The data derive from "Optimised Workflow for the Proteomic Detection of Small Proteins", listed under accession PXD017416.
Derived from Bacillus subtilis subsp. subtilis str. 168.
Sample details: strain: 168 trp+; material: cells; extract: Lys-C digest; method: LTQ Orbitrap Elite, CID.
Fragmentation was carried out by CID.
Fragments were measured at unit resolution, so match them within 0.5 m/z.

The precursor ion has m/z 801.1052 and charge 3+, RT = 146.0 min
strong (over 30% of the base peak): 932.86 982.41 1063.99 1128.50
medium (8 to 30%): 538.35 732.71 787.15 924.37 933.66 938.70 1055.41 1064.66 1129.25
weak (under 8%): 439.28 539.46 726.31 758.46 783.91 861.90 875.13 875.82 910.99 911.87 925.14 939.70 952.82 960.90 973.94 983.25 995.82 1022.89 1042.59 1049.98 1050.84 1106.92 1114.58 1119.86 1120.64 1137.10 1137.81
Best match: [Carbamyl]-ALIRALQEGWIRGAGLDVYEK, very low
Peak annotations: y3 at 439.28, y4 at 538.35, y4 M+1 at 539.46, y13++ at 732.71, b16++ at 875.13, b17++ at 932.86, b8 at 938.70, b8 M+1 at 939.70, b18++ at 982.41, b19-NH3++ at 1055.41, b19++ at 1063.99, b20++ at 1128.50